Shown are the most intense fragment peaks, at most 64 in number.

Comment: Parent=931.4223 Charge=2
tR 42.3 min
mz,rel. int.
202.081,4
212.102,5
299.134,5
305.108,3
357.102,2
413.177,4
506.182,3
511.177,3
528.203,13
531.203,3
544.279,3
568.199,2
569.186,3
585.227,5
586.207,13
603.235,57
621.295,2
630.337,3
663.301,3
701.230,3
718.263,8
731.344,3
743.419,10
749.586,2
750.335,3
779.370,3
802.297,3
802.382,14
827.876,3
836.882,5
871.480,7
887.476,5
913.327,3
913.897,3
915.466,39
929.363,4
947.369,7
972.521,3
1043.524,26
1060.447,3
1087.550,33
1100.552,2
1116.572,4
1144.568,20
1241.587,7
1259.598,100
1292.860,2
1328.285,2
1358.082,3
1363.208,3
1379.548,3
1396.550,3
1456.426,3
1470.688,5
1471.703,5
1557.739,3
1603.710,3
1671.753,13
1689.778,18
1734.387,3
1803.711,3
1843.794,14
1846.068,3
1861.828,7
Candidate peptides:
1. GDPTGRFAIQTDPNSNDG [99%]
Modifications: none
Molecular formula: C76H116N24O31
Theoretical neutral mass: 1860.8238 Da
Explained intensity: 75%
Cleavages seen: 11 of 17
Observed mass: 1860.830 Da
Residues whose order the peaks leave open: G1-D2, P3-F7, D17-G18
Peak labels: 202.081: int NS | 212.102: int PN | 299.134: int PNS | 305.108: y3+ | 413.177: int PNSN | 506.182: y5+ | 528.203: int PNSND | 585.227: y6-H2O+ | 586.207: y6-NH3+ | 603.235: y6+ | 621.295: b12-H2O++ | 630.337: int PTGRFA | 701.230: y7-NH3+ | 718.263: y7+ | 731.344: b7+ | 779.370: b15++ | 802.382: b8+ | 827.876: b16-NH3++ | 836.882: y16-NH3++ | 887.476: a9+ | 915.466: b9+ | 929.363: y9-H2O+ | 947.369: y9+ | 1043.524: b10+ | 1060.447: y10+ | 1116.572: a11+ | 1144.568: b11+ | 1241.587: b12-H2O+ | 1259.598: b12+ | 1470.688: b14+ | 1471.703: b14+ 13C | 1671.753: b16+ | 1689.778: y16+ | 1861.828: precursor+

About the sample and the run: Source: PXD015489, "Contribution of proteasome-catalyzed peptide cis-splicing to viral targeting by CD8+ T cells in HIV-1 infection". Sample organism: Homo sapiens. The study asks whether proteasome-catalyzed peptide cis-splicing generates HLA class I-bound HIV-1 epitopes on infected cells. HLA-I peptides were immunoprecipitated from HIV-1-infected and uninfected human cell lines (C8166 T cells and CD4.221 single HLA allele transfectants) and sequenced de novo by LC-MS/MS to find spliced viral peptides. The sample: strain: C8166; material: T cell line cells; treatment: HIV-1 IIIB infection; extract: HLA class I-bound peptides (W6/32 immunoprecipitation). Take into account that no protease digestion was applied to these peptides. The data come from Orbitrap Fusion Lumos.